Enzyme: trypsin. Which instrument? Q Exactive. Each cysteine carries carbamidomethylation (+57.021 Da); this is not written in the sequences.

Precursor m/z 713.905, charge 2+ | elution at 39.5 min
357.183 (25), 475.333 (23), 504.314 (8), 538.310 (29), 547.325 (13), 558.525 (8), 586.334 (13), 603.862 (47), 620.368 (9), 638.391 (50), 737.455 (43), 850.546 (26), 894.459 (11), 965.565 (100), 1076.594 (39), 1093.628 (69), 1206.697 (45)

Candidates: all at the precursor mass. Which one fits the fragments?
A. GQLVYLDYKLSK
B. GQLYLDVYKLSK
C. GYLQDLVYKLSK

Best fit: C

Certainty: 99%
Peaks accounted for: 965.565 = y8; 1093.628 = y9; 638.391 = y5; 603.862 = y10^2; 1206.697 = y10; 737.455 = y6; 1076.594 = y9-NH3; 538.310 = y9-H2O^2; 850.546 = y7; 475.333 = y4; 547.325 = y9^2; 620.368 = y5-H2O